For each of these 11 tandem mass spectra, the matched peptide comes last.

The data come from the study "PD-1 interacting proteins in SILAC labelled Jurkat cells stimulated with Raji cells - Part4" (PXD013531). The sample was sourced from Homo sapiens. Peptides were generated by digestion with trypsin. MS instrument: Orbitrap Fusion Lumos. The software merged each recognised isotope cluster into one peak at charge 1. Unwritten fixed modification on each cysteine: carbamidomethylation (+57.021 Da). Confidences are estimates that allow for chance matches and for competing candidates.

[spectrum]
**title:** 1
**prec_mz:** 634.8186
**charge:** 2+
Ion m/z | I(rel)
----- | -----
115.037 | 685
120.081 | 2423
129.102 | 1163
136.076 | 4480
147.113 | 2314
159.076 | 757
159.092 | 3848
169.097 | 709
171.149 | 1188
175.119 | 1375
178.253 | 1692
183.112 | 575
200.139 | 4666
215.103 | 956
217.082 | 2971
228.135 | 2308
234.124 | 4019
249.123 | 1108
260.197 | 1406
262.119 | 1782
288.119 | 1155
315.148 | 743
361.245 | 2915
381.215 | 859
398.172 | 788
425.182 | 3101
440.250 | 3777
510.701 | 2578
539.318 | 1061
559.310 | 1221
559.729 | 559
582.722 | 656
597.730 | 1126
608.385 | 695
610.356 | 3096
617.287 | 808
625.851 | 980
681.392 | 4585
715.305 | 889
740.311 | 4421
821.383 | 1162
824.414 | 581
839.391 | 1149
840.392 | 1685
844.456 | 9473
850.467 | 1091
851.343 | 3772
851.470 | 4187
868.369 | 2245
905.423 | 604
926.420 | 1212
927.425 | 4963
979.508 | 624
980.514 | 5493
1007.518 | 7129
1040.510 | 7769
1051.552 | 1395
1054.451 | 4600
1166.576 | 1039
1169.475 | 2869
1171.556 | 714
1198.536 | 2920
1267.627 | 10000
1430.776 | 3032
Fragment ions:
y4 440.250
y5 +V 539.318
y6 +A 610.356
y7 +A 681.392
y8 +Y 844.456
y9 +Y 1007.518
b2 +NF 262.119
b3 +Y 425.182
a2 234.124
YYA internal 398.172
immonium F 120.081
immonium Y 136.076
Leading candidate: NFYYAAVPSAR[Label:13C(6)15N(4)]
Estimated confidence: near certain
Also possible: nothing close
Measured neutral mass: 1267.623 Da
Order taken from the database: N1-F2, P8-R11

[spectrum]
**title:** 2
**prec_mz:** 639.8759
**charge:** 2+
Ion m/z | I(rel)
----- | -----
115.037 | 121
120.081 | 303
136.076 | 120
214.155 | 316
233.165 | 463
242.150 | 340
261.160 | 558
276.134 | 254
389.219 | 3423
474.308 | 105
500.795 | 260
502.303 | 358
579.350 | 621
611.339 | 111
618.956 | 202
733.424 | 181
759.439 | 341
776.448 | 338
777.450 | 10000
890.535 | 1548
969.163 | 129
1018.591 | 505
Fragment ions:
y5 579.350
y7 +PT 777.450
y8 +L 890.535
y9 +Q 1018.591
b2 +LF 261.160
b3 +Q 389.219
b4 +L 502.303
y7-H2O 759.439
y9-H2O²⁺ 500.795
a2 233.165
a4 474.308
QL-CO internal 214.155
QL internal 242.150
FQ internal 276.134
immonium F 120.081
Leading candidate: LFQLPTPPLSR[Label:13C(6)15N(4)]
Estimated confidence: very likely
Also possible: nothing close
Measured neutral mass: 1277.737 Da
Order taken from the database: L1-F2, P5-T6, P7-R11

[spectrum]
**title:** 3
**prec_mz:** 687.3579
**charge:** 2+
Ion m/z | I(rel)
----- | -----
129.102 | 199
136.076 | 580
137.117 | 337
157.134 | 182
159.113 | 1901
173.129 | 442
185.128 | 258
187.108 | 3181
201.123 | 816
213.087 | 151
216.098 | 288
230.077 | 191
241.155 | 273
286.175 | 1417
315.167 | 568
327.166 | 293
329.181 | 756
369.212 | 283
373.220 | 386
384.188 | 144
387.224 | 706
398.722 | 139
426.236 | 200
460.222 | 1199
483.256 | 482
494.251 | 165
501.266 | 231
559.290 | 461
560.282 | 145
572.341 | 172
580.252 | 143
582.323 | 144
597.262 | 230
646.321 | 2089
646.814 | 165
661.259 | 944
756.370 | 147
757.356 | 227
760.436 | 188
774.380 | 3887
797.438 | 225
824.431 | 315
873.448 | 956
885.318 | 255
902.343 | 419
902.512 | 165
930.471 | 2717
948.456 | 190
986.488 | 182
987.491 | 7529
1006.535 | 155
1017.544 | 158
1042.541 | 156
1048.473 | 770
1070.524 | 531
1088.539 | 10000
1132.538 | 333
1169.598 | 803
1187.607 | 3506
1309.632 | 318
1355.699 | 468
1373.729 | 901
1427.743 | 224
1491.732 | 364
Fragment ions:
y1 +R[Label:13C(6)15N(4)] 185.128
y3 +GS 329.181
y4 +M 460.222
y5 +V 559.290
y6 +S 646.321
y7 +Q 774.380
y8 +V 873.448
y9 +G 930.471
y10 +G 987.491
y10²⁺ 494.251
y11 +T 1088.539
y12 +V 1187.607
b2 +SV 187.108
b3 +V 286.175
b4 +T 387.224
b6 +GG 501.266
y7-H2O 756.370
y7-NH3 757.356
y11-H2O 1070.524
y12-H2O 1169.598
b4-H2O 369.212
b5-H2O 426.236
b6-H2O 483.256
b7-H2O 582.323
a2 159.113
VT-CO internal 173.129
VT internal 201.123
QS internal 216.098
VQS internal 315.167
Leading candidate: SVVTGGVQSVMGSR[Label:13C(6)15N(4)]
Estimated confidence: near certain
Also possible: nothing close
Measured neutral mass: 1372.701 Da
Order taken from the database: S1-V2, G12-S13

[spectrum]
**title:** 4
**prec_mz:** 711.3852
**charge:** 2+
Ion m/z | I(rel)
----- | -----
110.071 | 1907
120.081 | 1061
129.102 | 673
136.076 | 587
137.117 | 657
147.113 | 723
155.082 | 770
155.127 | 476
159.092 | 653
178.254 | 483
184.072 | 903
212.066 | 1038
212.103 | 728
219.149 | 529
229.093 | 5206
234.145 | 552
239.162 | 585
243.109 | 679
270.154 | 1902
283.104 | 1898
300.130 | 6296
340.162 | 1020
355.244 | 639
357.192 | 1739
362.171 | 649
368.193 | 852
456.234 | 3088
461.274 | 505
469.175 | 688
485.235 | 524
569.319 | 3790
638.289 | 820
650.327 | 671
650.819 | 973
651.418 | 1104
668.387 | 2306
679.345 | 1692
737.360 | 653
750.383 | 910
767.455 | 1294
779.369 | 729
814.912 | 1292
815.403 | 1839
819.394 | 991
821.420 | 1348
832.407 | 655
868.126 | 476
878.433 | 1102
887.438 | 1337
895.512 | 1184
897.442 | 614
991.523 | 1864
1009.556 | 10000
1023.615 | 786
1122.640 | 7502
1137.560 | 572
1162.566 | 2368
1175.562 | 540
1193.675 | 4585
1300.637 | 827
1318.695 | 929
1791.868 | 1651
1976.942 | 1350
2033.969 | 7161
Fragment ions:
y1 +K[Label:13C(6)15N(2)] 155.127
y2 +D 270.154
y3 +W 456.234
y4 +L 569.319
y5 +V 668.387
y6 +V 767.455
y7 +Q 895.512
y8 +N 1009.556
y9 +L 1122.640
y10 +A 1193.675
b2 +NN 229.093
b3 +A 300.130
y1-H2O 137.117
b2-NH3 212.066
b3-NH3 283.104
b6-NH3 638.289
b7-NH3 737.360
NQ internal 243.109
immonium W 159.092
Leading candidate: NNALNQVVLWDK[Label:13C(6)15N(2)]
Estimated confidence: near certain
Also possible: nothing close
Measured neutral mass: 1420.756 Da
Order taken from the database: none

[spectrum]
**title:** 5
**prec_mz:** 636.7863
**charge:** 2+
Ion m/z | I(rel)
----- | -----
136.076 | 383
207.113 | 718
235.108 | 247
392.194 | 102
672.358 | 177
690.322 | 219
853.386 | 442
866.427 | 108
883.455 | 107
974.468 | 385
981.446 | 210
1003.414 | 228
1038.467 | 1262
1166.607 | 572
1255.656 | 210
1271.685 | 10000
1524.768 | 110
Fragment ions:
y6 690.322
y7 +Y 853.386
y9 +GA 981.446
y10 +G 1038.467
b2 +AY 235.108
y10-CH4SO 974.468
a2 207.113
immonium Y 136.076
Leading candidate: AYGGAYDVM[Oxidation]SSK[Label:13C(6)15N(2)]
Estimated confidence: very likely
Also possible: nothing close
Measured neutral mass: 1271.558 Da
Order taken from the database: A1-Y2, G4-A5, D7-K12

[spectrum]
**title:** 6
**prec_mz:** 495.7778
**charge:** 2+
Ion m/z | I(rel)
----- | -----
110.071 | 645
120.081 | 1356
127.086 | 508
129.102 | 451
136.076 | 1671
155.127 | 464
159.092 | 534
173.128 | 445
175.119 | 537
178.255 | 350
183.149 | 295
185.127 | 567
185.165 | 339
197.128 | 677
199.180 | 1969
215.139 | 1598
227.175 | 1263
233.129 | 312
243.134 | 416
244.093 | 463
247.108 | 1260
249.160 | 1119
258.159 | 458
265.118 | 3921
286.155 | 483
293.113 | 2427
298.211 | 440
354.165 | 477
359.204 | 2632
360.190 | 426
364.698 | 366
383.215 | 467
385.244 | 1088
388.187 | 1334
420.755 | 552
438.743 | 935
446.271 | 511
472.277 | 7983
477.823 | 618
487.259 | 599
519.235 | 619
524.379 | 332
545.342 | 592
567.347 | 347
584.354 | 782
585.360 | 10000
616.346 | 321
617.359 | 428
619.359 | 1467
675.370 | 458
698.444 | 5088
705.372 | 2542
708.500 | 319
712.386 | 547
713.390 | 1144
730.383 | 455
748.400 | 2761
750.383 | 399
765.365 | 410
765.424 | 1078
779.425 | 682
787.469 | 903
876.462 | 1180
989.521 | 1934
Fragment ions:
y1 +R[Label:13C(6)15N(4)] 185.127
y2 +L 298.211
y3 +S 385.244
y4 +S 472.277
y5 +L 585.360
y6 +I 698.444
b2 +EY 293.113
y5-H2O 567.347
b3-H2O 388.187
a2 265.118
IL-CO internal 199.180
IL internal 227.175
immonium Y 136.076
Leading candidate: EYILSSLR[Label:13C(6)15N(4)]
Estimated confidence: near certain
Also possible: nothing close
Measured neutral mass: 989.541 Da
Order taken from the database: E1-Y2

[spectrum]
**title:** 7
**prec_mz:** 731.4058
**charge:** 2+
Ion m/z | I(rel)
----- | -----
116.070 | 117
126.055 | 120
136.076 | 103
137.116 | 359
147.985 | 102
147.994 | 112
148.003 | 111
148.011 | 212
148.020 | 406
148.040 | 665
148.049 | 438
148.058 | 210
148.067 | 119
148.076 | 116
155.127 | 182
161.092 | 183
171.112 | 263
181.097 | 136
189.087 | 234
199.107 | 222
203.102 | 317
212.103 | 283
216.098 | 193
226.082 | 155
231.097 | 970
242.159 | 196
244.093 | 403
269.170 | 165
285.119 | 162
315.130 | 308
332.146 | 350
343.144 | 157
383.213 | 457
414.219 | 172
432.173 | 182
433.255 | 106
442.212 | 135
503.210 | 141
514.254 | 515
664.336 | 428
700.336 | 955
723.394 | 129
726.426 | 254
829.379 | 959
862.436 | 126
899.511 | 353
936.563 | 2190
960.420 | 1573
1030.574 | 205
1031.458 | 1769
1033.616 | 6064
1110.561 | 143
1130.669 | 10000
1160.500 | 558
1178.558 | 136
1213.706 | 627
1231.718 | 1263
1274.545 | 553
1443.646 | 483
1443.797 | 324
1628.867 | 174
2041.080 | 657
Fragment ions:
y1 +K[Label:13C(6)15N(2)] 155.127
y2 +S 242.159
y7 726.426
y9 +PL 936.563
y10 +P 1033.616
y11 +P 1130.669
y12 +T 1231.718
b2 +TE 231.097
b3 +T 332.146
y1-H2O 137.116
y12-H2O 1213.706
a2 203.102
TP-CO internal 171.112
TP-H2O internal 181.097
TP internal 199.107
Leading candidate: TETPPPLASLNVSK[Label:13C(6)15N(2)]
Estimated confidence: near certain
Also possible: nothing close
Measured neutral mass: 1460.797 Da
Order taken from the database: T1-E2, P6-L7, A8-V12

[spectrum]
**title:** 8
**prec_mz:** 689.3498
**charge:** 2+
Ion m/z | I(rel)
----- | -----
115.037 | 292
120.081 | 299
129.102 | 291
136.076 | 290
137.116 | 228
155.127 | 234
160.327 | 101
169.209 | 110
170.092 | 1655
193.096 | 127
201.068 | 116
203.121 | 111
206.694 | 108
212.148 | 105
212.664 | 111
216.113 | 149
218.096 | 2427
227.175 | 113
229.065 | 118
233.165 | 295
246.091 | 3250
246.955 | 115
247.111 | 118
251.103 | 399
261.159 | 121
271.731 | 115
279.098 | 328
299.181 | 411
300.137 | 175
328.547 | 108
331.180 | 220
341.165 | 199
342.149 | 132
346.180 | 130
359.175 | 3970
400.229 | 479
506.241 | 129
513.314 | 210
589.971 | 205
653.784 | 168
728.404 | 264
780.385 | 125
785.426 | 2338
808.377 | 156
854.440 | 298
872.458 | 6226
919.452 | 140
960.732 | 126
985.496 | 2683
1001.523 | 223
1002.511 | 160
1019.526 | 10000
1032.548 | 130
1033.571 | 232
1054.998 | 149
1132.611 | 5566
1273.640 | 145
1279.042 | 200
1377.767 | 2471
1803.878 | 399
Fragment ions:
y1 +K[Label:13C(6)15N(2)] 155.127
y2 +G 212.148
y3 +S 299.181
y4 +T 400.229
y5 +I 513.314
y7 +TN 728.404
y8 +G 785.426
y9 +S 872.458
y10 +F 1019.526
y11 +L 1132.611
b2 +NM 246.091
b3 +L 359.175
b4 +F 506.241
y1-H2O 137.116
y9-H2O 854.440
y10-H2O 1001.523
b2-NH3 229.065
b3-H2O 341.165
b3-NH3 342.149
a2 218.096
a3 331.180
LF-CO internal 233.165
LF internal 261.159
immonium F 120.081
Leading candidate: NMLFSGTNITSGK[Label:13C(6)15N(2)]
Estimated confidence: near certain
Also possible: nothing close
Measured neutral mass: 1376.685 Da
Order taken from the database: N1-M2, T7-N8

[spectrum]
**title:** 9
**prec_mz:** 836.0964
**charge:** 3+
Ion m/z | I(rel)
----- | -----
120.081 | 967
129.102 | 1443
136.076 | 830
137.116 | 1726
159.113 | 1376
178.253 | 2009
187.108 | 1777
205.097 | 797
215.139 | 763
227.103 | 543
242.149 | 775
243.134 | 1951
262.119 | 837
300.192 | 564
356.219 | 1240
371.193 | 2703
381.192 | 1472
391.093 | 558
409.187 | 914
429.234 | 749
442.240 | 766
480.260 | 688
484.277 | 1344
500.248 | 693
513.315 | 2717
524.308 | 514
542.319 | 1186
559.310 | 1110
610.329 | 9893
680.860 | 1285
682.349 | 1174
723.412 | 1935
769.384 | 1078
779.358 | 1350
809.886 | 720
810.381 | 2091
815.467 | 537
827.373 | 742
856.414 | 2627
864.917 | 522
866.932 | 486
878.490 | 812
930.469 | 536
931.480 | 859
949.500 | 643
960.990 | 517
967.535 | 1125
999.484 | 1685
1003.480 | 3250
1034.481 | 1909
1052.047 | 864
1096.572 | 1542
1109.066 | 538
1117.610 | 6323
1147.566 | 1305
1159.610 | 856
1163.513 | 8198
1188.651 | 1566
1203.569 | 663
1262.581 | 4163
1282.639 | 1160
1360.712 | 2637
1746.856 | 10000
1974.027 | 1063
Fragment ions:
y4 442.240
y6 +PA 610.329
y7 +I 723.412
b9 967.535
b9²⁺ 484.277
b10 +E 1096.572
b12 +AD 1282.639
b14²⁺ +CD 779.358
y1-H2O 137.116
b15-NH3²⁺ 827.373
ILE internal 356.219
DCD internal 391.093
immonium Y 136.076
Leading candidate: AK[Label:13C(6)15N(2)]PYEGSILEADCDILIPAASEK[Label:13C(6)15N(2)]
Estimated confidence: very likely
Also possible: nothing close
Measured neutral mass: 2505.267 Da
Order taken from the database: A1-L9, A11-D12, C13-D14, P18-A19, A20-K23

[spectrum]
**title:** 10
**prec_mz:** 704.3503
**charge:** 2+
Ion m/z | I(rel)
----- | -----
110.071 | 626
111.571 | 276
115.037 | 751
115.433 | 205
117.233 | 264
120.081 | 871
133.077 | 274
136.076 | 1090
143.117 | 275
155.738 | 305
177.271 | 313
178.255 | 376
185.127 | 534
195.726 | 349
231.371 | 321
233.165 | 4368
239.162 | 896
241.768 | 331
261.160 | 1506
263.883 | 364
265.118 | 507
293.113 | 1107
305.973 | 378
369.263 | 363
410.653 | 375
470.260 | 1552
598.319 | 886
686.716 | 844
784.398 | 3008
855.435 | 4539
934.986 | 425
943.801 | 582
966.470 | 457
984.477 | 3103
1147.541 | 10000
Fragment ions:
y1 +R[Label:13C(6)15N(4)] 185.127
y4 +GVE 470.260
y5 +Q 598.319
y6 +W 784.398
y7 +A 855.435
y8 +E 984.477
y9 +Y 1147.541
b2 +FI 261.160
y8-H2O 966.470
a2 233.165
YE-CO internal 265.118
YE internal 293.113
immonium F 120.081
immonium Y 136.076
Leading candidate: FIYEAWQGVER[Label:13C(6)15N(4)]
Estimated confidence: near certain
Also possible: nothing close
Measured neutral mass: 1406.686 Da
Order taken from the database: F1-I2, G8-E10

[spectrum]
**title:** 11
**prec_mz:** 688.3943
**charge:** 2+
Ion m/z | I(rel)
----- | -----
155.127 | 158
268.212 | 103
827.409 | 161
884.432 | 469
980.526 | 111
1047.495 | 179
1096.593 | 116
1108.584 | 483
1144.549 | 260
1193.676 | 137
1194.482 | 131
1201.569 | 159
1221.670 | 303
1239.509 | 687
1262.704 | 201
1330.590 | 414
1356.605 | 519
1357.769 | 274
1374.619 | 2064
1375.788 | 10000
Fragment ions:
y1 +K[Label:13C(6)15N(2)] 155.127
y2 +L 268.212
y10 1096.593
b9 980.526
b10 +Q 1108.584
b11 +L 1221.670
a11 1193.676
precursor 1375.788
Leading candidate: R[Label:13C(6)15N(4)]IPWTAASSQLK[Label:13C(6)15N(2)]
Estimated confidence: very likely
Also possible: nothing close
Measured neutral mass: 1374.774 Da
Order taken from the database: R1-I2, P3-S9